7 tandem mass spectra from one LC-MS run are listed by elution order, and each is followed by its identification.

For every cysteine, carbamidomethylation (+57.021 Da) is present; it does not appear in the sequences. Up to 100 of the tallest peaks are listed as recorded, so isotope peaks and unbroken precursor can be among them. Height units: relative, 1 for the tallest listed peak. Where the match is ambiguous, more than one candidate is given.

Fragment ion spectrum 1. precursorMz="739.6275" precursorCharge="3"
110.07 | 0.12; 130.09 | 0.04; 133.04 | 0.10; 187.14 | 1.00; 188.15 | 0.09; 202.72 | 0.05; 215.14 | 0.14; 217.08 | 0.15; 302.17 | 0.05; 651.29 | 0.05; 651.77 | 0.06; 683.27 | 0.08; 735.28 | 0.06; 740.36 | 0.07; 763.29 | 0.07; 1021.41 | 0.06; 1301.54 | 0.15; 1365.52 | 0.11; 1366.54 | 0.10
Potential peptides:
1. TISESSSCPSCGQTCHM(ox)SGK [90%]
Calculated monoisotopic mass: 2215.8602 Da
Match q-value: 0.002
Residues the ladder does not order: T1-I2, E4-S7, P9-C11, G12-T14, C15-K20
Assigned peaks:
* 110.07 = imm(H)
* 130.09 = y1-NH3
* 133.04 = imm(C(cam))
* 187.14 = a2
* 188.15 = a2 isotope
* 215.14 = b2
* 217.08 = internal SE
* 302.17 = b3
* 683.27 = y12 2+
* 735.28 = y6
* 763.29 = y13 2+
* 1021.41 = y9
* 1301.54 = y12-CH4SO
* 1365.52 = y12

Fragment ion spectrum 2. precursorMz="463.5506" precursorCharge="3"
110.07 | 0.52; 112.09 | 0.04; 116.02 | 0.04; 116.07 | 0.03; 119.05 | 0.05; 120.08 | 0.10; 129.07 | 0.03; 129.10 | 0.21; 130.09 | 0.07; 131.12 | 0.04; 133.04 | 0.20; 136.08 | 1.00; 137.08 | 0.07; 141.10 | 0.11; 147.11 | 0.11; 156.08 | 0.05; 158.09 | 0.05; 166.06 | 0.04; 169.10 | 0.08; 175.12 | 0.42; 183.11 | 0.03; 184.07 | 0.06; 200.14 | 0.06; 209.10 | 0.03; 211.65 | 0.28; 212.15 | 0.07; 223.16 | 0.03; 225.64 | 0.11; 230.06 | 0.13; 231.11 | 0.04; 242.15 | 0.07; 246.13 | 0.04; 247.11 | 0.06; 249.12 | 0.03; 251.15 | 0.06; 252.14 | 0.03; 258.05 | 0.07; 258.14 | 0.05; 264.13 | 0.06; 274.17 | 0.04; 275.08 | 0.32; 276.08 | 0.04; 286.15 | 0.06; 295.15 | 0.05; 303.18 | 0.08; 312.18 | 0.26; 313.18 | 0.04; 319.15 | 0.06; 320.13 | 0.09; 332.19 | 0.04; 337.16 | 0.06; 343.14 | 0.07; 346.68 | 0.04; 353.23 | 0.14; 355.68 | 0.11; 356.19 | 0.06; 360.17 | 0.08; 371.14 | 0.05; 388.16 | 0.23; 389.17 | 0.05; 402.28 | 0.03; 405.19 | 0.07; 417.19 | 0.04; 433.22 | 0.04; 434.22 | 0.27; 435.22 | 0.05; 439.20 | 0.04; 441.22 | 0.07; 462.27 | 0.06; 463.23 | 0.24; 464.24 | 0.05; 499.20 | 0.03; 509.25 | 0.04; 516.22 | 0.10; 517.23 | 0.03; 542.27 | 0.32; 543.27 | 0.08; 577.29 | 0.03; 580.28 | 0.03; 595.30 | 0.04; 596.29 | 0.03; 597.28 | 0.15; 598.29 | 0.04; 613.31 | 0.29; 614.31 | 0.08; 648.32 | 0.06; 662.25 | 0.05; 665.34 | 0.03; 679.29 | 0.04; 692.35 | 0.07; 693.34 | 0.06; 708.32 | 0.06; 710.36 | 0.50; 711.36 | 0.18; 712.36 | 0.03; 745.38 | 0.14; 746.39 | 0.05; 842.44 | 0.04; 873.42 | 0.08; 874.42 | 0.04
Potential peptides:
1. CNIQYPATEHR [99%]
Calculated monoisotopic mass: 1387.6303 Da
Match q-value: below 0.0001
Residues the ladder does not order: C1-N2
Assigned peaks:
* 110.07 = imm(H)
* 112.09 = imm(R-NH3)
* 133.04 = a1
* 136.08 = imm(Y)
* 137.08 = imm(Y) isotope
* 141.10 = internal PA-CO
* 158.09 = y1-NH3
* 169.10 = internal PA
* 175.12 = y1
* 242.15 = internal IQ
* 258.05 = b2-NH3
* 275.08 = b2
* 276.08 = b2 isotope
* 295.15 = y2-NH3
* 312.18 = y2
* 313.18 = y2 isotope
* 346.68 = y6-H2O 2+
* 355.68 = y6 2+
* 356.19 = y6 2+ isotope
* 360.17 = a3
* 371.14 = b3-NH3
* 388.16 = b3
* 389.17 = b3 isotope
* 441.22 = y3
* 499.20 = b4-NH3
* 516.22 = b4
* 542.27 = y4
* 543.27 = y4 isotope
* 595.30 = y5-H2O
* 596.29 = y5-NH3
* 613.31 = y5
* 614.31 = y5 isotope
* 679.29 = b5
* 692.35 = y6-H2O
* 693.34 = y6-NH3
* 710.36 = y6
* 711.36 = y6 isotope
* 712.36 = y6 2nd isotope
* 873.42 = y7
* 874.42 = y7 isotope
Probable second peptide in the scan: VRPPPPPADSVTR (3+, m/z 463.59): b3 353.23, y4 462.27, y5 577.29, y7 745.38

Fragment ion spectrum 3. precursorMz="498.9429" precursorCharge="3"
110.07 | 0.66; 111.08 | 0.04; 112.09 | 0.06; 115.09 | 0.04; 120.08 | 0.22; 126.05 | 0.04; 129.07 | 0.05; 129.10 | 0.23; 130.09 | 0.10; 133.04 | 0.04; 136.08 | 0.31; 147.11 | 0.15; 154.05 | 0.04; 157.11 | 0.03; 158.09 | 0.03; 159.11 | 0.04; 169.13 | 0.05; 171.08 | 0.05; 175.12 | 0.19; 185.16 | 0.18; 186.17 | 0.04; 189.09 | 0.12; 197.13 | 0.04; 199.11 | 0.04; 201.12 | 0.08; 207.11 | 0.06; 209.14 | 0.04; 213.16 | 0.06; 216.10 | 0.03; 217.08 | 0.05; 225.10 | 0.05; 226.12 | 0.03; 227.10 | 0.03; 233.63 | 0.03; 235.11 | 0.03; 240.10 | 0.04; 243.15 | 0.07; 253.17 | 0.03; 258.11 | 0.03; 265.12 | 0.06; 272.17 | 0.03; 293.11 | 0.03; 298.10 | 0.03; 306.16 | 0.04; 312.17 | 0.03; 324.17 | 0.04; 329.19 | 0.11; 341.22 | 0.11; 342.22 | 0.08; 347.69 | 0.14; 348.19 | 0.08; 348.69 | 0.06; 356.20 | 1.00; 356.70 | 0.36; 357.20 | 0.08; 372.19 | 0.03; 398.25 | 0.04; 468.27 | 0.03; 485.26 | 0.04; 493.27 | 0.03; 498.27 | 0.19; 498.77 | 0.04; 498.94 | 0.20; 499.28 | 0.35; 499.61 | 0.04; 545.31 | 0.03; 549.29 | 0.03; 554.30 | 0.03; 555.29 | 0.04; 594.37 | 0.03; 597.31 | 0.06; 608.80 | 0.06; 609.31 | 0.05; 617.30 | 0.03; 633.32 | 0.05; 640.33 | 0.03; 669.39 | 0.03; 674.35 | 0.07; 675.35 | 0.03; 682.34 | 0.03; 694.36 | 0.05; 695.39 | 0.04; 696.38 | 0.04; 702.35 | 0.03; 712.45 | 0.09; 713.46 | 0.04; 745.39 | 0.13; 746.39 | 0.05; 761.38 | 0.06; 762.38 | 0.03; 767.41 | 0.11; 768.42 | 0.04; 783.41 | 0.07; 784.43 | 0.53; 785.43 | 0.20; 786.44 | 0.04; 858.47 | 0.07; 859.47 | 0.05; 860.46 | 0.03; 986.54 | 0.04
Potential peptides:
1. RLQLSADPERPGR [99%]
Calculated monoisotopic mass: 1493.8063 Da
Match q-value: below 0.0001
Residues the ladder does not order: R1-Q3, L4-D7, P8-E9, P11-G12
Assigned peaks:
* 112.09 = imm(R-NH3)
* 157.11 = y1-H2O
* 158.09 = y1-NH3
* 175.12 = y1
* 243.15 = y4 2+
* 253.17 = b2-NH3
* 312.17 = y3-NH3
* 329.19 = y3
* 347.69 = y6-NH3 2+
* 348.19 = y6-NH3 2+ isotope
* 348.69 = y6-NH3 2+ 2nd isotope
* 356.20 = y6 2+
* 356.70 = y6 2+ isotope
* 357.20 = y6 2+ 2nd isotope
* 398.25 = b3
* 468.27 = y4-NH3
* 493.27 = precursor-NH3 3+
* 498.94 = precursor 3+
* 499.28 = precursor 3+ isotope
* 499.61 = precursor 3+ 2nd isotope
* 549.29 = y10 2+
* 597.31 = y5-NH3
* 694.36 = y6-NH3
* 767.41 = b7-NH3
* 768.42 = b7-NH3 isotope
* 784.43 = b7
* 785.43 = b7 isotope
* 786.44 = b7 2nd isotope

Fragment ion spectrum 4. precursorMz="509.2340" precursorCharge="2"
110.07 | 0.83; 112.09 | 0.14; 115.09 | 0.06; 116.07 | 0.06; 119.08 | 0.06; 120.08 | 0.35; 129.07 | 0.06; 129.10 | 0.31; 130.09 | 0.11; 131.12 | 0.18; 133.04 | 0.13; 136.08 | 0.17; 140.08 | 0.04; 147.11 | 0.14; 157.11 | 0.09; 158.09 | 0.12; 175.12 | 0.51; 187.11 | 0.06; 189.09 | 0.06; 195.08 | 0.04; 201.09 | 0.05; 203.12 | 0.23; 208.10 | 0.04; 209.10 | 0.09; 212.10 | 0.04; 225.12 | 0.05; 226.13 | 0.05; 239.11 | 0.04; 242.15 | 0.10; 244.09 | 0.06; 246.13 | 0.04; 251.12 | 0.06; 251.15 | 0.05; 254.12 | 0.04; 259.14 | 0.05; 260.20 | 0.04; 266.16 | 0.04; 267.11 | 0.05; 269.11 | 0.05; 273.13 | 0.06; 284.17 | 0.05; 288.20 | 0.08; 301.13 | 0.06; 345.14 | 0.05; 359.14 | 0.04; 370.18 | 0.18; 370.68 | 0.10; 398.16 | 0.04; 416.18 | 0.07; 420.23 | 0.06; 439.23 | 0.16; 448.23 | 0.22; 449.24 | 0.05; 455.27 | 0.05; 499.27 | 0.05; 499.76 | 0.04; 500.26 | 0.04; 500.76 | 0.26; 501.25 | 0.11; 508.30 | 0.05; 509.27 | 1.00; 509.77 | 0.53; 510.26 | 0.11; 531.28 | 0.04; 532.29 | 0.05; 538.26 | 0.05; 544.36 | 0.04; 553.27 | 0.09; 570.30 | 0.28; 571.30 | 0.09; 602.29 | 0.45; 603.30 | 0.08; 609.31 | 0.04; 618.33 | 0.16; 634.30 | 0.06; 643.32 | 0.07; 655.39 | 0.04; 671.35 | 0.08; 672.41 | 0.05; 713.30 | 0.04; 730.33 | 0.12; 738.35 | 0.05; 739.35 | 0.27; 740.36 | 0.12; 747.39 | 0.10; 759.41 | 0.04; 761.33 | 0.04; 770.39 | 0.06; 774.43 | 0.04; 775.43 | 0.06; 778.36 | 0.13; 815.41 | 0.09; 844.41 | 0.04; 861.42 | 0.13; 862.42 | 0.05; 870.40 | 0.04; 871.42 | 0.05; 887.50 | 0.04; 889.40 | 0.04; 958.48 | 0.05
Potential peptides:
1. FMHYYTR [98%]
Calculated monoisotopic mass: 1016.4538 Da
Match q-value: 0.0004
Residues the ladder does not order: F1-M2, Y5-T6
Assigned peaks:
* 110.07 = imm(H)
* 112.09 = imm(R-NH3)
* 120.08 = imm(F)
* 136.08 = imm(Y)
* 157.11 = y1-H2O
* 158.09 = y1-NH3
* 175.12 = y1
* 251.12 = a2
* 259.14 = y2-NH3
* 370.18 = y5 2+
* 398.16 = b3-H2O
* 416.18 = b3
* 439.23 = y3
* 602.29 = y4
* 603.30 = y4 isotope
* 739.35 = y5
* 740.36 = y5 isotope
Probable second peptide in the scan: RNLADCLR (2+, m/z 509.27): y2 288.20, y3 448.23, b4 455.27, b5 570.30, b6 730.33, y6 747.39, y7 861.42

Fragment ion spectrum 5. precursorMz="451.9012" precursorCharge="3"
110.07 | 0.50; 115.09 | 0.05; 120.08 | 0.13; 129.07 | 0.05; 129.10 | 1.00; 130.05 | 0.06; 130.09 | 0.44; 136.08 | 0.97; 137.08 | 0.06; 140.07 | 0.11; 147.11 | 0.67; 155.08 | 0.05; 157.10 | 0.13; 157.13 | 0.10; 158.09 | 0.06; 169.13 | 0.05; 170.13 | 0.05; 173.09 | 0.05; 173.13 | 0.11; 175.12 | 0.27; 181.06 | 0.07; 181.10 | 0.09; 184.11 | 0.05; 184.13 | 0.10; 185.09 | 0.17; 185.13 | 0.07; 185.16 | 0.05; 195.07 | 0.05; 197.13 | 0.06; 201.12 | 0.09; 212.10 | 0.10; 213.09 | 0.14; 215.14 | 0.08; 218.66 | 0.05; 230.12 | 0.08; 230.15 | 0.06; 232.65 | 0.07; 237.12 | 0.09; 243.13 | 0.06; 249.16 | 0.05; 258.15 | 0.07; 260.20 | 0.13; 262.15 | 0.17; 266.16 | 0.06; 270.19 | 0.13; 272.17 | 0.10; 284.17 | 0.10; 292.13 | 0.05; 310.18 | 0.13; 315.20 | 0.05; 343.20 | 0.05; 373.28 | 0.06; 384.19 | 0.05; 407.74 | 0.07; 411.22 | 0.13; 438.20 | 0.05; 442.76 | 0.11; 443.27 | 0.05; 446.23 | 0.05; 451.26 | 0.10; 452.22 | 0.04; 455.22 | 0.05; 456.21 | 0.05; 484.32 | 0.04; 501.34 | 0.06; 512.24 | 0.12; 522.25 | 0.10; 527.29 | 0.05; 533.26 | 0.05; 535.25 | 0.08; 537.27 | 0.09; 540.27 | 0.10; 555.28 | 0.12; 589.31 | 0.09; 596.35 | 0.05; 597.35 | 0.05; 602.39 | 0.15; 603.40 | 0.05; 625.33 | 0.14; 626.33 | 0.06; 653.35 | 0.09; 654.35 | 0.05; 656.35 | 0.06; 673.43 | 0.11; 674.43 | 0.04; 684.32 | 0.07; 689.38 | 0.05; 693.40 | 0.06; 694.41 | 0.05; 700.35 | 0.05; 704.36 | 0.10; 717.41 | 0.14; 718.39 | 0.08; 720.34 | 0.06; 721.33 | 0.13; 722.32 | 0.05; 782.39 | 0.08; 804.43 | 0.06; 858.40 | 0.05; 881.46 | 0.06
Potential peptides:
1. QDTKVELETYK [98%]
Calculated monoisotopic mass: 1352.6824 Da
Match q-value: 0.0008
Residues the ladder does not order: Q1-K4
Assigned peaks:
* 129.10 = y1-H2O
* 130.09 = y1-NH3
* 136.08 = imm(Y)
* 137.08 = imm(Y) isotope
* 147.11 = y1
* 237.12 = b4 2+
* 310.18 = y2
* 411.22 = y3
* 446.23 = precursor-NH3 3+
* 456.21 = b4-NH3
* 522.25 = y4-H2O
* 540.27 = y4
* 555.28 = b5-NH3
* 653.35 = y5
* 654.35 = y5 isotope
* 684.32 = b6-NH3
* 782.39 = y6
* 881.46 = y7

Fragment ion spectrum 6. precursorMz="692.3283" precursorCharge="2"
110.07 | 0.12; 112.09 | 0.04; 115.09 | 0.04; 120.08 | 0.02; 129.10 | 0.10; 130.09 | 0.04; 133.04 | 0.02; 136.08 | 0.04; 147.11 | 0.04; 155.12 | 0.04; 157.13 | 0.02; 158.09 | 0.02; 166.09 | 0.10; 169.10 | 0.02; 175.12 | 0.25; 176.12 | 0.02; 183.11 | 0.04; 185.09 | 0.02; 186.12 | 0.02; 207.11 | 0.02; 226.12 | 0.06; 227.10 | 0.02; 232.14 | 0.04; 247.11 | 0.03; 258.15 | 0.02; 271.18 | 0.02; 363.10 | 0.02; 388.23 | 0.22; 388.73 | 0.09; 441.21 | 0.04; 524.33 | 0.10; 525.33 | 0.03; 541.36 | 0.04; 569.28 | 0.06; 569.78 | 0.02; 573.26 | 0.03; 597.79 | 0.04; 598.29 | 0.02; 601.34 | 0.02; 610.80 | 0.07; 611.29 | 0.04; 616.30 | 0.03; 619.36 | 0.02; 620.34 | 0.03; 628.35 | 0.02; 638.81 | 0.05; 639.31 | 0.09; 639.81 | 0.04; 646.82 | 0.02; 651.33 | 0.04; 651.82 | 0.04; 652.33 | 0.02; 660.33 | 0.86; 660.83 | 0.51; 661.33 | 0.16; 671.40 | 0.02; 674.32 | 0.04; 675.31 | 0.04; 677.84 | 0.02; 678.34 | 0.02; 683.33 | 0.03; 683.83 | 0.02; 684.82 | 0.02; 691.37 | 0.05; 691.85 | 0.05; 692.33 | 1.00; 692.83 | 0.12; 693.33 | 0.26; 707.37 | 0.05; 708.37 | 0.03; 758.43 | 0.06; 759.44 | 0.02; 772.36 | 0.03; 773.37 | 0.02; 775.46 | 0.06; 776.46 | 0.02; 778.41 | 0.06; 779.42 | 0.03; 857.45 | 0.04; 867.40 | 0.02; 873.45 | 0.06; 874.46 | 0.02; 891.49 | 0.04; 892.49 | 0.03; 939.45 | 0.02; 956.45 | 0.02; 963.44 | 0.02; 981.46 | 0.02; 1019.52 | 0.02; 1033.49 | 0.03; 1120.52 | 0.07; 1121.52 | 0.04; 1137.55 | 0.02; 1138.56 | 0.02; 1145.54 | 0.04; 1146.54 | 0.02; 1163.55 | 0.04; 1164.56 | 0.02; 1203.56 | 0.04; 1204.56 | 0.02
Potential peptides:
1. VM(ox)SCDSFPIRR [99%]
Calculated monoisotopic mass: 1382.6435 Da
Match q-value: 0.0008
Residues the ladder does not order: V1-M2, S3-D5, S6-F7, P8-R10
Assigned peaks:
* 112.09 = imm(R-NH3)
* 120.08 = imm(F)
* 133.04 = imm(C(cam))
* 158.09 = y1-NH3
* 175.12 = y1
* 176.12 = y1 isotope
* 183.11 = b2-CH4SO
* 247.11 = b2
* 363.10 = internal SCD
* 388.23 = y6 2+
* 388.73 = y6 2+ isotope
* 524.33 = y4-NH3
* 525.33 = y4-NH3 isotope
* 541.36 = y4
* 569.28 = y9 2+
* 569.78 = y9 2+ isotope
* 660.33 = precursor-CH4SO 2+
* 660.83 = precursor-CH4SO 2+ isotope
* 661.33 = precursor-CH4SO 2+ 2nd isotope
* 671.40 = y5-NH3
* 683.33 = precursor-H2O 2+
* 692.33 = precursor 2+
* 692.83 = precursor 2+ isotope
* 758.43 = y6-NH3
* 759.44 = y6-NH3 isotope
* 775.46 = y6
* 776.46 = y6 isotope
* 873.45 = y7-NH3
* 874.46 = y7-NH3 isotope
* 1033.49 = y8-NH3
* 1120.52 = y9-NH3
* 1121.52 = y9-NH3 isotope
* 1137.55 = y9
* 1138.56 = y9 isotope
* 1145.54 = b10-CH4SO
* 1146.54 = b10-CH4SO isotope

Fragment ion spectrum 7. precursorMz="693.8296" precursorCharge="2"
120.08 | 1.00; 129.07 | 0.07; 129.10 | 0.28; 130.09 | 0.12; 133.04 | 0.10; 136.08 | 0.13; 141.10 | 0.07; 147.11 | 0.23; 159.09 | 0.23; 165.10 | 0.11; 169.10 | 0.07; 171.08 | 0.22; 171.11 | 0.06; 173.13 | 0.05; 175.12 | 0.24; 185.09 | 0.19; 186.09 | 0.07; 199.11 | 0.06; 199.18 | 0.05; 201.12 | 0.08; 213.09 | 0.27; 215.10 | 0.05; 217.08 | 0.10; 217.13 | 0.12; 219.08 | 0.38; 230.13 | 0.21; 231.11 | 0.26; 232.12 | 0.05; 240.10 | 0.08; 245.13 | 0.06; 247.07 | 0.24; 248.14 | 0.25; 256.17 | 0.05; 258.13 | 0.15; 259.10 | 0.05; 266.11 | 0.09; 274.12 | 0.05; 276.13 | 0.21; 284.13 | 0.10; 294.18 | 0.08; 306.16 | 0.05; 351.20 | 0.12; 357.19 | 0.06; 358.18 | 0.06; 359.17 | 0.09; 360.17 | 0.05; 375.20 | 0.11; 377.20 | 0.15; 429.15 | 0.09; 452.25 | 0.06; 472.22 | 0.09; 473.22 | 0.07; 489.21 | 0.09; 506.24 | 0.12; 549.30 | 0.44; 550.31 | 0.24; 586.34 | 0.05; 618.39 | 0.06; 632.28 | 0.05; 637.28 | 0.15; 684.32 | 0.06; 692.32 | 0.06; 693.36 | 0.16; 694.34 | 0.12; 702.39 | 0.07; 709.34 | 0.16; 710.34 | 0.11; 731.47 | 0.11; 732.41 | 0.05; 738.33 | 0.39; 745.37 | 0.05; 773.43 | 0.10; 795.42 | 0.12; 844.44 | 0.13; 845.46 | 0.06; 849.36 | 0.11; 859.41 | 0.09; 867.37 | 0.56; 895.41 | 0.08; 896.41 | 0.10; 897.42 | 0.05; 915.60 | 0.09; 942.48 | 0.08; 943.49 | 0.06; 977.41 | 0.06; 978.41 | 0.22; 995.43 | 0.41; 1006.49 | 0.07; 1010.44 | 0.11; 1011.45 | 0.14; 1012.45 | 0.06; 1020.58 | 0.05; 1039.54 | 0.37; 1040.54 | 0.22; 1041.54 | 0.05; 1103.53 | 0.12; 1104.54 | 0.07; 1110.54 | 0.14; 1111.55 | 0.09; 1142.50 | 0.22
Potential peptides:
1. DPAPFNLYM(ox)FR [99%]
Calculated monoisotopic mass: 1385.6438 Da
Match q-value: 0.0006
Residues the ladder does not order: D1-P2, Y8-F10
Assigned peaks:
* 120.08 = imm(F)
* 136.08 = imm(Y)
* 175.12 = y1
* 185.09 = a2
* 213.09 = b2
* 266.11 = b3-H2O
* 284.13 = b3
* 632.28 = y4
* 745.37 = y5
* 795.42 = y6-CH4SO
* 859.41 = y6
* 942.48 = y7-CH4SO
* 943.49 = y7-CH4SO isotope
* 1006.49 = y7
* 1039.54 = y8-CH4SO
* 1040.54 = y8-CH4SO isotope
* 1041.54 = y8-CH4SO 2nd isotope
* 1103.53 = y8
* 1104.54 = y8 isotope

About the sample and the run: Sample organism: Homo sapiens. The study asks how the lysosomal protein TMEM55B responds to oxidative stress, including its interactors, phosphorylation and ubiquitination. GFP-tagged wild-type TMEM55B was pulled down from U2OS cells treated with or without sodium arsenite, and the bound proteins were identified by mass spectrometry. Sample details: strain: U2OS; material: cells; genotype: TMEM55B wild type-GFP expression (adenovirus); treatment: sodium arsenite; dose: 300 µM; time: 2 h; extract: GFP pull-down, gel band, chymotrypsin digest. Spectra were recorded on Orbitrap Fusion Lumos using HCD fragmentation.